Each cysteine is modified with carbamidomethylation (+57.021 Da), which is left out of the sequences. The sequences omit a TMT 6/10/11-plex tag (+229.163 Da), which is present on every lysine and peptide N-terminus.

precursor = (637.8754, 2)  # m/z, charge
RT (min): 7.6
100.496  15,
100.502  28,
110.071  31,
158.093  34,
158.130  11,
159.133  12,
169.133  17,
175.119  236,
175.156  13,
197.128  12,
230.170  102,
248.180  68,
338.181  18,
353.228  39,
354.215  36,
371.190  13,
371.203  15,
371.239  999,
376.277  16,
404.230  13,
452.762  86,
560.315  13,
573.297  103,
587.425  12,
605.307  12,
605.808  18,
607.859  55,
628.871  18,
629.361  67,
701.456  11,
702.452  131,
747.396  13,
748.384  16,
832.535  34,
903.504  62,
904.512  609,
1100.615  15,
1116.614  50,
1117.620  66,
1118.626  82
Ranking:
1. KDSDPVR | 95%
Modified residues: only the fixed ones
Molecular formula: C49[13C]8H97N13[15N]2O17
Monoisotopic mass: 1273.7396 Da
Precursor mass error: -2.6 ppm
Bond coverage: 4 of 6
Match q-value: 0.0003
Protein: Membrane protein insertase YidC (yidC, A0A5P6N795)
Neutral mass: 1273.736 Da
Order not shown by the fragments: S3-D4, P5-V6
Fragment ions: 158.093 y1-NH3, 169.133 internal PV-CO, 175.119 y1, 197.128 internal PV, 230.170 intact tag, 353.228 y3-H2O, 354.215 y3-NH3, 371.239 y3, 452.762 b4(2+), 573.297 y5, 587.425 b1, 628.871 precursor-H2O(2+), 629.361 precursor-NH3(2+), 702.452 b2, 904.512 b4

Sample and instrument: The sample derives from Qipengyuania flava. Recorded for this sample: strain: 21-3; genome: CP032228; material: cells; genotype: wild type; medium: 2216E marine broth in artificial seawater. Proteolytic enzyme: trypsin. Instrument and fragmentation method: Q Exactive Plus, HCD.